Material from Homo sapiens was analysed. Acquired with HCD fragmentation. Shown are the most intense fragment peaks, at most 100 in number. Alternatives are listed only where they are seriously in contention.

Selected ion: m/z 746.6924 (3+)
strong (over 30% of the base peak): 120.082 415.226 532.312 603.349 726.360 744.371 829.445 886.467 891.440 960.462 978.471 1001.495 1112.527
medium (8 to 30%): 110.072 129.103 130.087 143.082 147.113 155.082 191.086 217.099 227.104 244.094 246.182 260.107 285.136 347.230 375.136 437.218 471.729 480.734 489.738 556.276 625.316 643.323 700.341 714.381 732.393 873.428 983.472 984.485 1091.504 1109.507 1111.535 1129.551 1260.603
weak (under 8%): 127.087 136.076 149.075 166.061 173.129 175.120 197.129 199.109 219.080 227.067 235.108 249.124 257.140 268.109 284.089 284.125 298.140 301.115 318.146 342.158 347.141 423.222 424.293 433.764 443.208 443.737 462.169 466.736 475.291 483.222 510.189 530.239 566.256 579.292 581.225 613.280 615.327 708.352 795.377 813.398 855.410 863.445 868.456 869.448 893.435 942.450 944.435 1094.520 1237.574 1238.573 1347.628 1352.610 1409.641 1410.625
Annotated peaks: 110.072 is immonium H; 120.082 is immonium F; 127.087 is int GP-CO; 129.103 is y1-H2O; 130.087 is y1-NH3; 147.113 is y1; 155.082 is int GP; 191.086 is int SM-CO; 199.109 is int PE-CO; 217.099 is int FS-H2O; 219.080 is int SM; 227.104 is int PE; 235.108 is int FS; 244.094 is int QD; 246.182 is y2; 249.124 is int TF; 257.140 is a2; 260.107 is int MQ; 284.125 is int GPE; 285.136 is b2; 298.140 is int PEA; 301.115 is int QDG; 342.158 is b3; 347.141 is int SMQ; 347.230 is y3; 375.136 is int MQD; 415.226 is y8²⁺; 437.218 is b8-H2O²⁺; 443.208 is b4; 443.737 is y9²⁺; 462.169 is int SMQD; 475.291 is y4; 480.734 is b9-H2O²⁺; 483.222 is int PEAGQ; 489.738 is b9²⁺; 530.239 is b5; 532.312 is y5; 556.276 is y11-H2O²⁺; 603.349 is y6; 615.327 is a6; 625.316 is b6-H2O; 643.323 is b6; 714.381 is y7-H2O; 726.360 is b7-H2O; 732.393 is y7; 744.371 is b7; 829.445 is y8; 863.445 is a8; 868.456 is y9-H2O; 869.448 is y9-NH3; 873.428 is b8-H2O; 886.467 is y9; 891.440 is b8; 960.462 is b9-H2O; 978.471 is b9; 1001.495 is y10; 1091.504 is b10-H2O; 1109.507 is b10; 1111.535 is y11-H2O; 1112.527 is y11-NH3; 1129.551 is y11; 1237.574 is b11; 1238.573 is b11 M+1; 1260.603 is y12; 1347.628 is y13; 1352.610 is b12
Top hit: FHGTSLTFSMQDGPEAGQTVK
ID confidence: confident, 99%
PTMs: none
Chemical formula: C97H148N26O33S
Backbone bonds with an ion: 19 of 20
Taxon: Homo sapiens
Measured neutral mass: 2237.055 Da